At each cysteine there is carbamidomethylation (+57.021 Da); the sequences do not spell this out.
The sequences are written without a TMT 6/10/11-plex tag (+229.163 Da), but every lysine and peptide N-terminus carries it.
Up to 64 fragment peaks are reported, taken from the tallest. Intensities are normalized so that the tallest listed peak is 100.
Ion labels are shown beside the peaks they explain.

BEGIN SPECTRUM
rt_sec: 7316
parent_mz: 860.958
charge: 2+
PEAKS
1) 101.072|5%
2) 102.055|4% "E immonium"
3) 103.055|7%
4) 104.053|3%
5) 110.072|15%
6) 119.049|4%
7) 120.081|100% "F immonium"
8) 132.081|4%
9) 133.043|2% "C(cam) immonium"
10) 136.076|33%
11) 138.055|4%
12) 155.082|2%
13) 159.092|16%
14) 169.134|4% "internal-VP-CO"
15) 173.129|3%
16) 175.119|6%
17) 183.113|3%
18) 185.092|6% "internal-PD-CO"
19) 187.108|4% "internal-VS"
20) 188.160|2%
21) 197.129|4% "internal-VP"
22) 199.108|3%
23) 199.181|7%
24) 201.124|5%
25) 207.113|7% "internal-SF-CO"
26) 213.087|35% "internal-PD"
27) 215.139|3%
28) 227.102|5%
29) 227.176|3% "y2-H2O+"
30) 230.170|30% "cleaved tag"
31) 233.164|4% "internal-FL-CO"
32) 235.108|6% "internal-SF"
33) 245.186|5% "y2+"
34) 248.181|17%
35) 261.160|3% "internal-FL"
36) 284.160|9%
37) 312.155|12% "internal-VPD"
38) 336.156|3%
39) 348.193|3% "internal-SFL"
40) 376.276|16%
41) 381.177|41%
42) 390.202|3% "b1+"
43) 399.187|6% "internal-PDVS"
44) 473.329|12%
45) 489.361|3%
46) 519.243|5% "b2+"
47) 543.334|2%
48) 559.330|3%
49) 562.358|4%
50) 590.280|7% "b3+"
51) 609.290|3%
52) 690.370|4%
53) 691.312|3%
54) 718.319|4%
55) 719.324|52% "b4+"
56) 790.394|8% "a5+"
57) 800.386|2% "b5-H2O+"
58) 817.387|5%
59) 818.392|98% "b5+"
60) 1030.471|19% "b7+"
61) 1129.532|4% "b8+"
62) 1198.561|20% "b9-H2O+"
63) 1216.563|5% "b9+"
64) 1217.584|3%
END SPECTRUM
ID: CEAEVPDVSFLLL (0.99)
Mods: only the fixed ones
Formula: C75[13C]4H126N15[15N]O24S
Calculated mass: 1719.8956 Da
Explained intensity: 64%
Backbone bonds with an ion: 9 of 12
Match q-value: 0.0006
From protein: Alpha-1B-glycoprotein (A1BG, Q2KJF1)
Residues: 431-443
Species: Bos taurus
Order not fixed by the main ion series: P6-D7, F10-L11

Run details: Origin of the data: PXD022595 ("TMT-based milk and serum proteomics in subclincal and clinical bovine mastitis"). Biological source: Bos taurus. Recorded for this sample: material: serum. Proteolysis: trypsin. The mass spectrometer was Q Exactive.